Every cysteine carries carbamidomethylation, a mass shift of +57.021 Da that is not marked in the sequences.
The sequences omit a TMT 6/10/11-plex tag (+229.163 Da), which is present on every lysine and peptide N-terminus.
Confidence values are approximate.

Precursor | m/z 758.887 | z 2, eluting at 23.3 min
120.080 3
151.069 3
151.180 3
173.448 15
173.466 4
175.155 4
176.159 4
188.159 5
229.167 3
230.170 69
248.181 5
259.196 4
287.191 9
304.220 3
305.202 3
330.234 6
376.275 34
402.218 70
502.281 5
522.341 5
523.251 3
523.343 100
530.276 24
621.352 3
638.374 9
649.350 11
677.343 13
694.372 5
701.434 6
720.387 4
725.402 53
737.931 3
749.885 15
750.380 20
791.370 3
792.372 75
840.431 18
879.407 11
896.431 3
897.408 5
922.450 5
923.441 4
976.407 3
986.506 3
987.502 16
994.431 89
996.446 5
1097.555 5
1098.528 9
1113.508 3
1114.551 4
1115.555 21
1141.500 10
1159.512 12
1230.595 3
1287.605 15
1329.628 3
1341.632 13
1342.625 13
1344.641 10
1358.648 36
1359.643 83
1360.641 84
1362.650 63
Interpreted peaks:
| m/z | ion |
|---|---|
| 376.275 | y1 +K |
| 523.343 | y2 +F |
| 638.374 | y3 +D |
| 725.402 | y4 +S |
| 840.431 | y5 +D |
| 987.502 | y6 +F |
| 1115.555 | y7 +Q |
| 287.191 | b1 +G |
| 402.218 | b2 +D |
| 530.276 | b3 +Q |
| 677.343 | b4 +F |
| 792.372 | b5 +D |
| 879.407 | b6 +S |
| 994.431 | b7 +D |
| 1141.500 | b8 +F |
| 1097.555 | y7-H2O |
| 1098.528 | y7-NH3 |
| 259.196 | a1 |
| 502.281 | a3 |
| 649.350 | a4 |
| 1113.508 | a8 |
| 749.885 | precursor-H2O(2+) |
| 750.380 | precursor-NH3(2+) |
| 120.080 | Imm-F |
| 230.170 | tag ion |
Plausible peptides:
- GDQFDSDFK	0.99
Mods: only the fixed ones
Chemical formula: C62[13C]8H103N13[15N]2O22
Cleavages seen: 8 of 8
Stretches of unproven order: none

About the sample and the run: The analysed material came from Arabidopsis thaliana. Conditions of this sample: material: seedling. Proteins were cut into peptides with trypsin. Spectra were acquired by HCD fragmentation; the instrument was Q Exactive.